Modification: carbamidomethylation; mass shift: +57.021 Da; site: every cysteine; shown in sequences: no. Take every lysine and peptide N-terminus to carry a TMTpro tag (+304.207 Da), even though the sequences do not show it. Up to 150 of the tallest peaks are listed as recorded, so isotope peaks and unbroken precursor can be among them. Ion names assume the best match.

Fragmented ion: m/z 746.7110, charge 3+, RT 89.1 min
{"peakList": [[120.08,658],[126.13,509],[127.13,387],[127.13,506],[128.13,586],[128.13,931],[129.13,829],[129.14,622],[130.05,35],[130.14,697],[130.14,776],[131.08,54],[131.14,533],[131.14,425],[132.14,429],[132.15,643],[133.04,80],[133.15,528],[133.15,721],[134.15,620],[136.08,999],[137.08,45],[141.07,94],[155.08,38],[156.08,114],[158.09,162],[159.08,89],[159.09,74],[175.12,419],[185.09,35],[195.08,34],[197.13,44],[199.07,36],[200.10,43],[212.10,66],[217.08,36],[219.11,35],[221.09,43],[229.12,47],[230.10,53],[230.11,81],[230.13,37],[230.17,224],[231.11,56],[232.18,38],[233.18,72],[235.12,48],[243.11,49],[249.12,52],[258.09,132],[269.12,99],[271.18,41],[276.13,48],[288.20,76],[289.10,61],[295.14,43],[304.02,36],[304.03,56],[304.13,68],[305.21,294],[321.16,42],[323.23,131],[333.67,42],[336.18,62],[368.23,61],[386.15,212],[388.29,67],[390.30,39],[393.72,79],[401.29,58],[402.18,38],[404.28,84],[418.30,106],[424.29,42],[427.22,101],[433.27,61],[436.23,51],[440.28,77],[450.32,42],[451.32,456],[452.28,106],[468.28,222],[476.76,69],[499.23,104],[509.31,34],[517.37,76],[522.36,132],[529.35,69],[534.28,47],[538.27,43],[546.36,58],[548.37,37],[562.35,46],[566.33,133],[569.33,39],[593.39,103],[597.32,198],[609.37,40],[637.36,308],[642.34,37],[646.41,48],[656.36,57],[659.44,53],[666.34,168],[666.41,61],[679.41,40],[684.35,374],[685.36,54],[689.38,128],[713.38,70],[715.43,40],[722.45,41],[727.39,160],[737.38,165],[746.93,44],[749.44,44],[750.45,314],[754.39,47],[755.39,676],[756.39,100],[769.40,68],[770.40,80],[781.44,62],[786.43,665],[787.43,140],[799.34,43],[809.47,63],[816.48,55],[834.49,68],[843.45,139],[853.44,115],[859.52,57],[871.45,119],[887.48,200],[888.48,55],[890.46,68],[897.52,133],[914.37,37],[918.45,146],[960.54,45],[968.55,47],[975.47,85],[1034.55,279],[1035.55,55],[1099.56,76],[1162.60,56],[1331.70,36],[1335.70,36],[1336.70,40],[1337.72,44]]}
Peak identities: 175.12 y1 +R | 288.20 y2 +L | 401.29 y3 +L | 529.35 y4 +Q | 689.38 y5 +C | 786.43 y6 +P | 393.72 y6^2 | 887.48 y7 +T | 1034.55 y8 +F | 1162.60 y9 +Q | 468.28 b1 +Y | 597.32 b2 +E | 684.35 b3 +S | 755.39 b4 +A | 918.45 b5 +Y | 975.47 b6 +G | 158.09 y1-NH3 | 271.18 y2-NH3 | 769.40 y6-NH3 | 666.34 b3-H2O | 737.38 b4-H2O | 440.28 a1 | 569.33 a2 | 656.36 a3 | 727.39 a4 | 890.46 a5 | 131.08 SA-CO internal | 141.07 SA-H2O internal | 159.08 SA internal | 199.07 ES-H2O internal | 212.10 TQ-H2O internal | 217.08 ES internal | 221.09 YG internal | 230.10 PC-CO internal | 230.11 TQ internal | 231.11 FT-H2O internal | 249.12 FT internal | 258.09 PC internal | 276.13 QF internal | 289.10 CQ internal | 386.15 PCQ internal | 402.18 CQL internal | 499.23 PCQL internal | 120.08 imm(F) | 133.04 imm(C(cam)) | 136.08 imm(Y) | 305.21 cleaved tag | 126.13 reporter | 127.13 reporter | 127.13 reporter | 128.13 reporter | 128.13 reporter | 129.13 reporter | 129.14 reporter | 130.14 reporter | 130.14 reporter | 131.14 reporter | 131.14 reporter | 132.14 reporter | 132.15 reporter | 133.15 reporter | 133.15 reporter | 134.15 reporter | 137.08 imm(Y)+i | 685.36 b3+i | 756.39 b4+i | 787.43 y6+i | 888.48 y7+i | 1035.55 y8+i
Sequence: YESAYGTQFTPCQLLR (99%)
Formula: C94[13C]7H153N23[15N]2O30S
Error: +0.0 ppm
Share of listed intensity explained: 75%
Bonds covered: 15 of 15
From protein: Trifunctional enzyme subunit alpha, mitochondrial (Hadha, Q64428)
Protein's organism: Rattus norvegicus

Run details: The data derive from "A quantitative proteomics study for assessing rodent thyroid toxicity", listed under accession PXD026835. Sampled organism(s): Rattus norvegicus. Experimental condition: strain: Wistar (RjHan:WI), male; material: liver; fraction: 2. Digestion enzyme: trypsin. MS2 spectra: HCD, acquired on Q Exactive HF.